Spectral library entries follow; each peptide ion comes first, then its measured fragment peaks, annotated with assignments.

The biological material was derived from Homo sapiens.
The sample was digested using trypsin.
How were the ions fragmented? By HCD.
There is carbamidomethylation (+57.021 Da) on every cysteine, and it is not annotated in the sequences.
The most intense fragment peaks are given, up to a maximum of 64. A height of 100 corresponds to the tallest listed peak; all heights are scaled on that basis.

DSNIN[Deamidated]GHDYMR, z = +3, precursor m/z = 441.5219
110.073;4 H immonium,
115.051;3,
129.103;4,
130.051;9,
139.051;2,
157.062;9,
175.073;59 a2,
175.120;5 y1,
183.114;2,
185.057;7 b2-H2O,
194.117;3,
200.141;32 int NI-CO,
201.126;2,
202.083;7 int SN,
203.068;30 b2,
212.127;29,
228.135;7 int NI,
232.062;6,
253.142;9,
280.130;3,
281.983;4,
299.101;9 b3-H2O,
317.113;8 b3,
349.153;4,
361.160;10 y5++,
362.817;4,
372.152;2,
389.672;21 y6++,
397.504;4,
397.838;5,
406.509;4,
420.180;5,
424.179;7,
424.505;4,
429.842;7,
430.174;8,
435.518;4 p-H2O+++,
436.185;4,
438.179;8 y7-H2O++,
447.185;100 y7++,
469.225;9 y3,
494.721;7 y8-H2O++,
503.727;38 y8++,
508.721;10,
543.231;4,
543.727;5,
552.238;18 y9-NH3++,
556.303;4,
556.798;3,
560.750;28 y9++,
584.252;10 y4,
586.747;4,
595.752;10 y10-NH3++,
600.251;2,
600.745;8,
604.268;5 y10++,
609.258;6,
609.754;6,
686.351;7,
721.318;4 y5,
778.329;5 y6,
847.355;2,
876.350;3,
893.364;26 y7
Certainty: 99%